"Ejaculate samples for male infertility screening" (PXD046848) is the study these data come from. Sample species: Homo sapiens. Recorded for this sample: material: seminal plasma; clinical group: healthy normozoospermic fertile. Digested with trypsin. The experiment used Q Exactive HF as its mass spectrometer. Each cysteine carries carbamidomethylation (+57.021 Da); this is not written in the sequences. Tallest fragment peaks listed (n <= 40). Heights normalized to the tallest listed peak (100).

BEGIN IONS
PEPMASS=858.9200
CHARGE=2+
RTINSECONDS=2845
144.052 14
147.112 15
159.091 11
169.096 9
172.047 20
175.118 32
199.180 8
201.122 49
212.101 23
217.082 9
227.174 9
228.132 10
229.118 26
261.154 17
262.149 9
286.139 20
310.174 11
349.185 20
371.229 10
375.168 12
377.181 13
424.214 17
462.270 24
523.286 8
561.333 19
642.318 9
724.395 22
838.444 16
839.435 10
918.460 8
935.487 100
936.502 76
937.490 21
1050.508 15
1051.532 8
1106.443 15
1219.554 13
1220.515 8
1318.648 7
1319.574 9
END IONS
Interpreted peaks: y1 175.12; y3 377.18; y9 1106.44; y10 1219.55; b3 286.14
Peptide: GLDIVIIEQEDDSDR 0.65
Precursor neutral mass: 1715.825 Da